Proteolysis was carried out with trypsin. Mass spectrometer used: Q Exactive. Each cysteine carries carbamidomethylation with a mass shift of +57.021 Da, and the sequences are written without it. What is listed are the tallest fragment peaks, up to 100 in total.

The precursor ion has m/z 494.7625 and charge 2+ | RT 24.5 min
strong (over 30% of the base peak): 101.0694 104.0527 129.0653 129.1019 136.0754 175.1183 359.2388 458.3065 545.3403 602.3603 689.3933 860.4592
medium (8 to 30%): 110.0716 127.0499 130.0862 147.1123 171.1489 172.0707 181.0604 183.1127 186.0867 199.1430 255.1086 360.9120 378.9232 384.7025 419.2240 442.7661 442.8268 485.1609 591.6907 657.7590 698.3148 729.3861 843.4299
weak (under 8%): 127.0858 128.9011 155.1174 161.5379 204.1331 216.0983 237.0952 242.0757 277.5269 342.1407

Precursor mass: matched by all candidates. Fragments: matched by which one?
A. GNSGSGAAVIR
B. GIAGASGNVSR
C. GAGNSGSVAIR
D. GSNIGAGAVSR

Answer: C (GAGNSGSVAIR). Ion types: b and y; matched: 3 for A, 1 for B, 9 for C and 1 for D.

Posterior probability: 99%
Peak annotations: 175.12 (y1) | 359.24 (y3) | 458.31 (y4) | 545.34 (y5) | 602.36 (y6) | 689.39 (y7) | 860.46 (y9) | 129.07 (b2) | 186.09 (b3) | 843.43 (y9-NH3) | 101.07 (a2) | 172.07 (internal GN)